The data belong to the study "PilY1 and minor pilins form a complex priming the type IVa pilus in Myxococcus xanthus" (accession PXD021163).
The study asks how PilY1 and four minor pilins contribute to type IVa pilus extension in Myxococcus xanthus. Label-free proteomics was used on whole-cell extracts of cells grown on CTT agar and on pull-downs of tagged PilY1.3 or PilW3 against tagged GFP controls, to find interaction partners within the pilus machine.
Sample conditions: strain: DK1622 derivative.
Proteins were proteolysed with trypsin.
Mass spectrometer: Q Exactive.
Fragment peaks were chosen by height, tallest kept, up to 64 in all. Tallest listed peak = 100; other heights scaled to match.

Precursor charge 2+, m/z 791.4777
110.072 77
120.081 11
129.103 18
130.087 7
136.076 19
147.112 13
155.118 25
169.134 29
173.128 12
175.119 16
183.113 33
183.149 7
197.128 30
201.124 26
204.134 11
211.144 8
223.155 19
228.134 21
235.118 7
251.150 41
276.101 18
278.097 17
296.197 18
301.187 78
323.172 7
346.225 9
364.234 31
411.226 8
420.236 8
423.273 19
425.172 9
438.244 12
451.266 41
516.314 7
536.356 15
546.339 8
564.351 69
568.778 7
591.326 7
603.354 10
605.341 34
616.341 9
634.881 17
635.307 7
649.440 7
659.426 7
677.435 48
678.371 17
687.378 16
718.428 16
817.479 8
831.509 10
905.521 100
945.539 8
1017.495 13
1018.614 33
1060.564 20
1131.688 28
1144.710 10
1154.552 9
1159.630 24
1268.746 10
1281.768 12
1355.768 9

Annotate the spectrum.
m/z 147.112: y1 +K
m/z 204.134: y2 +G
m/z 301.187: y3 +P
m/z 438.244: y4 +H
m/z 905.521: y9
m/z 1131.688: y11 +LI
m/z 1268.746: y12 +H
m/z 634.881: y12 2+
m/z 201.124: b2 +TV
m/z 451.266: b4 +LH
m/z 564.351: b5 +L
m/z 677.435: b6 +I
m/z 516.314: b10 2+
m/z 1144.710: b11 +L
m/z 1281.768: b12 +H
m/z 718.428: b14 2+ +PG
m/z 129.103: y1-H2O
m/z 130.087: y1-NH3
m/z 420.236: y4-H2O
m/z 183.113: b2-H2O
m/z 296.197: b3-H2O
m/z 546.339: b5-H2O
m/z 659.426: b6-H2O
m/z 173.128: a2
m/z 423.273: a4
m/z 536.356: a5
m/z 649.440: a6
m/z 183.149: internal-IP-CO
m/z 211.144: internal-IP
m/z 223.155: internal-LH-CO
m/z 235.118: internal-HP
m/z 251.150: internal-LH
m/z 364.234: internal-LHL
m/z 605.341: internal-PSGILH
m/z 110.072: Imm-H

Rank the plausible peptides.
TVLHLIPSGILHPGK [very high]

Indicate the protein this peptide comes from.
Adenylosuccinate synthetase (purA, Q1D936), residues 50 to 64.